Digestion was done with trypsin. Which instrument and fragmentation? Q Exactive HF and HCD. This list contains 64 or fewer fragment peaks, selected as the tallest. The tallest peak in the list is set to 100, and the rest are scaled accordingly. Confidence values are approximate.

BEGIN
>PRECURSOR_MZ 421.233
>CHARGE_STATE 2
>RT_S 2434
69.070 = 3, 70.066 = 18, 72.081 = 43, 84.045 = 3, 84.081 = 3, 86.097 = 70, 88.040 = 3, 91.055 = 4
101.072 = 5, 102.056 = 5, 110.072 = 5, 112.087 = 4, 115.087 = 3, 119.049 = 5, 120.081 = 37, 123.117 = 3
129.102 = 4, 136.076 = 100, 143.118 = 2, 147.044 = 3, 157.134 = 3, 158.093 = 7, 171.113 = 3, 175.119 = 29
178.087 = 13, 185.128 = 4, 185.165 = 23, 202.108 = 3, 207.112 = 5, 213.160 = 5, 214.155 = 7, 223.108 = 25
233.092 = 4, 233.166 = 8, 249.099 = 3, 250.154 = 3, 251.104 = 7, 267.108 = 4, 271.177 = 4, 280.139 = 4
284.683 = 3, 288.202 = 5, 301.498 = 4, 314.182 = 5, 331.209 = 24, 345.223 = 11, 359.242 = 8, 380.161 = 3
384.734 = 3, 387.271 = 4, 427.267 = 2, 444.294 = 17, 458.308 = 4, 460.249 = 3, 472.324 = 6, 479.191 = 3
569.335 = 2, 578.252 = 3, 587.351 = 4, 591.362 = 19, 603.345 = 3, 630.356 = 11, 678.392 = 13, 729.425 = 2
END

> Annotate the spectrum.
175.119 is y1, 331.209 is y3, 444.294 is y4, 591.362 is y5, 678.392 is y6, 251.104 is b2, 158.093 is y1-17, 314.182 is y3-17, 427.267 is y4-17, 233.092 is b2-18, 380.161 is b3-18, 223.108 is a2, 143.118 is internal IG-28, 171.113 is internal IG, 72.081 is imm V, 86.097 is imm L/I, 112.087 is imm R-17, 120.081 is imm F, 136.076 is imm Y

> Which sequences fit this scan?
YSFIGVR (0.99)
Likely also present: EHPDVVEAVLR (3+), giving 267.108 is b2, 288.202 is y2, 387.271 is y3, 458.308 is y4, 479.191 is b4, 587.351 is y5